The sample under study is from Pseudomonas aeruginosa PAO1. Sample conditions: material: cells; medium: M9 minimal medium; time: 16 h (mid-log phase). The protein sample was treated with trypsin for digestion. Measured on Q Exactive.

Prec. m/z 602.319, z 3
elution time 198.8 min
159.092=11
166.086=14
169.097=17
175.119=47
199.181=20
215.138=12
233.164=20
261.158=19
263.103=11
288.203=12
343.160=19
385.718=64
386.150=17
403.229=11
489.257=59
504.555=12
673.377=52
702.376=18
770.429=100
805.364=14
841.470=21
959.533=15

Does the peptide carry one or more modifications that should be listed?
No modifications to list.

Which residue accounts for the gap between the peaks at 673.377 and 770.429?
The peaks are 97.052 apart, matching proline (P) with residue mass 97.053.

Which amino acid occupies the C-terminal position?
Arginine, symbol R.

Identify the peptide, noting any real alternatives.
FLLNDVFDAPALWQR
Posterior probability: 0.99
Alternatives: none found

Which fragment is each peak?
770.43 y_6, 385.72 y_6^2+, 489.26 y_3, 673.38 y_5, 175.12 y_1, 841.47 y_7, 233.16 a_2, 343.16 int. LND, 261.16 b_2, 702.38 b_6, 169.10 int. AP, 263.10 int. FD, 159.09 immonium W

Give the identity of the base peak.
The signal at m/z 770.429 is annotated y_6: the last 6 residues (PALWQR), charge 1+.